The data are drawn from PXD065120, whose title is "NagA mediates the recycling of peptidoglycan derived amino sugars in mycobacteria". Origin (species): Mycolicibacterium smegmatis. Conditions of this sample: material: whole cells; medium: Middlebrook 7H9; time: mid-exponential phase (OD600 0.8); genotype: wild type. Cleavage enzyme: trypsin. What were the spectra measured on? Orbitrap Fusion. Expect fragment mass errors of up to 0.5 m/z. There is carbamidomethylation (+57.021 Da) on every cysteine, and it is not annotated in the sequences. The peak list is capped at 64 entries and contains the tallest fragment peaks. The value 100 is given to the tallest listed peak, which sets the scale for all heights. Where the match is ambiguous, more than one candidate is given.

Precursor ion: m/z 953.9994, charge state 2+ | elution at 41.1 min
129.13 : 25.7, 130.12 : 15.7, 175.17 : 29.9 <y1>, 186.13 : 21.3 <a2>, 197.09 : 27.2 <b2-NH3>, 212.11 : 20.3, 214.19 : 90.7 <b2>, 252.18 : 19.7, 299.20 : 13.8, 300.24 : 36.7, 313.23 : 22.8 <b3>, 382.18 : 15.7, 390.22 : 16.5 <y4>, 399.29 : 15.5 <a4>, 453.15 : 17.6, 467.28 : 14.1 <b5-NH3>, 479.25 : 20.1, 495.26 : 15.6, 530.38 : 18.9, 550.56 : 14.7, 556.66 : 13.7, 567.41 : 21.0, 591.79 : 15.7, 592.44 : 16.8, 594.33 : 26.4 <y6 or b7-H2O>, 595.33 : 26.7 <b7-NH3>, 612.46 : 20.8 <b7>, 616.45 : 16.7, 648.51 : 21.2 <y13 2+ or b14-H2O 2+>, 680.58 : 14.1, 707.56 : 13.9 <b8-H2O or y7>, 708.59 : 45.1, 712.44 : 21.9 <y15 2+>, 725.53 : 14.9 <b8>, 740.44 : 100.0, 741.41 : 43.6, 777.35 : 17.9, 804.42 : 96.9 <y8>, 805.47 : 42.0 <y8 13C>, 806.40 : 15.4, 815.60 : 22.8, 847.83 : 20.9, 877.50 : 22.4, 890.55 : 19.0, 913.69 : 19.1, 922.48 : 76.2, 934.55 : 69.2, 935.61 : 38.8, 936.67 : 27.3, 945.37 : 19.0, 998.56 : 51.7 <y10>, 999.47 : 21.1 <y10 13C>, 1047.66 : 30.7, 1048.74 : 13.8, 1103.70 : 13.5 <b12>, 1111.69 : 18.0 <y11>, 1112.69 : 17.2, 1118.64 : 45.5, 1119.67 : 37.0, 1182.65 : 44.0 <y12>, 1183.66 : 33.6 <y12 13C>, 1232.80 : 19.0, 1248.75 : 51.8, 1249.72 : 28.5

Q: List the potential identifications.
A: VNVNGGAIAIGHPIGM(ox)SGAR (prob. 99%)

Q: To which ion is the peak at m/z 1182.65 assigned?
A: m/z 1182.65 = y12; the last 12 residues (AIGHPIGMSGAR), charge 1+.